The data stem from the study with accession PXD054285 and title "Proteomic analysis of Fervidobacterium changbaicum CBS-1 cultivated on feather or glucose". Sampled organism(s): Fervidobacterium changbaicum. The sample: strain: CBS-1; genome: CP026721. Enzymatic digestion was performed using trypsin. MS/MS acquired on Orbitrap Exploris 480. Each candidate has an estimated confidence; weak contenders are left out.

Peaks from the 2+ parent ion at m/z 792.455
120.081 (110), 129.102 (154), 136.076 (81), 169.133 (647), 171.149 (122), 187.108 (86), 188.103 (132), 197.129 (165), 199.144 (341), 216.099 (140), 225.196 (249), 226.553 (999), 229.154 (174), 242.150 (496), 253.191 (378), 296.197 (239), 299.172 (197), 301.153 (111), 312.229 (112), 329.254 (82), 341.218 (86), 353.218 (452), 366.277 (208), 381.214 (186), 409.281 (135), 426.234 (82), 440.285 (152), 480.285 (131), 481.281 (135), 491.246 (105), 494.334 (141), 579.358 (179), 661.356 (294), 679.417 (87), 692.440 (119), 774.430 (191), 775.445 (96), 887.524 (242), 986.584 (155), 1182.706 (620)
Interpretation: VSNTPVVLLGIENTK (firm, 99%)
Modified residues: none; Explained intensity: 28%; Cleavages seen: 8 of 14; Protein match: Bifunctional nuclease family protein (CBS1_04085, A0ABX5QRA6); Organism: Fervidobacterium changbaicum; Measured neutral mass: 1582.895 Da; Order not shown by the fragments: V1-S2, P5-V6, G10-I11, E12-K15
Marked peaks:
120.081 110 n/a
129.102 154 y1-H2O
136.076 81 n/a
169.133 647 n/a
171.149 122 n/a
187.108 86 b2
188.103 132 n/a
197.129 165 n/a
199.144 341 n/a
216.099 140 n/a
225.196 249 n/a
226.553 999 n/a
229.154 174 n/a
242.150 496 n/a
253.191 378 n/a
296.197 239 internal-PVV
299.172 197 n/a
301.153 111 b3
312.229 112 internal-VVL
329.254 82 n/a
341.218 86 n/a
353.218 452 n/a
366.277 208 n/a
381.214 186 n/a
409.281 135 internal-PVVL
426.234 82 n/a
440.285 152 n/a
480.285 131 n/a
481.281 135 n/a
491.246 105 y4
494.334 141 n/a
579.358 179 n/a
661.356 294 y6
679.417 87 n/a
692.440 119 n/a
774.430 191 y7
775.445 96 n/a
887.524 242 y8
986.584 155 y9
1182.706 620 y11